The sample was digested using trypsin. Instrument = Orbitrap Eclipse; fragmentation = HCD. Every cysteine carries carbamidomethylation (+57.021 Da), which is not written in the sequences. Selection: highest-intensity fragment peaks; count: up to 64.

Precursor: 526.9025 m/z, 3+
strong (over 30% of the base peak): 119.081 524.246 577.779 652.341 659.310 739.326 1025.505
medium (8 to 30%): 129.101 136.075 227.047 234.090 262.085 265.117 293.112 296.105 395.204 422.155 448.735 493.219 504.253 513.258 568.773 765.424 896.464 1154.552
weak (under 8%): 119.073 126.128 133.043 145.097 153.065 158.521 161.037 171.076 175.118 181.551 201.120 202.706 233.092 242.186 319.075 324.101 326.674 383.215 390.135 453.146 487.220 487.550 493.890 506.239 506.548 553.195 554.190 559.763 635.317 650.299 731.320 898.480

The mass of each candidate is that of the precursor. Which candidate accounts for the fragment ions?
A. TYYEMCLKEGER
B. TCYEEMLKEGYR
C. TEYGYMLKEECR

TCYEEMLKEGYR (B). Compare the matched b and y ions: 3 for A, 17 for B and 2 for C.

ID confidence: confident
Peak labels: 133.043 immonium C(cam); 136.075 immonium Y; 175.118 y1+; 234.090 a2+; 242.186 internal-LK; 262.085 b2+; 265.117 internal-YE-CO; 293.112 internal-YE; 296.105 internal-CY-CO; 324.101 internal-CY; 326.674 y5++; 383.215 y6++; 390.135 internal-EEM; 395.204 y3+; 422.155 internal-YEE; 448.735 y7++; 453.146 internal-CYE; 493.219 y11+++; 504.253 y8-H2O++; 506.239 y4-H2O+; 513.258 y8++; 524.246 y4+; 553.195 internal-YEEM; 554.190 b4+; 568.773 y9-H2O++; 577.779 y9++; 635.317 y5-NH3+; 650.299 y10-H2O++; 652.341 y5+; 659.310 y10++; 739.326 y11++; 765.424 y6+; 896.464 y7+; 1025.505 y8+; 1154.552 y9+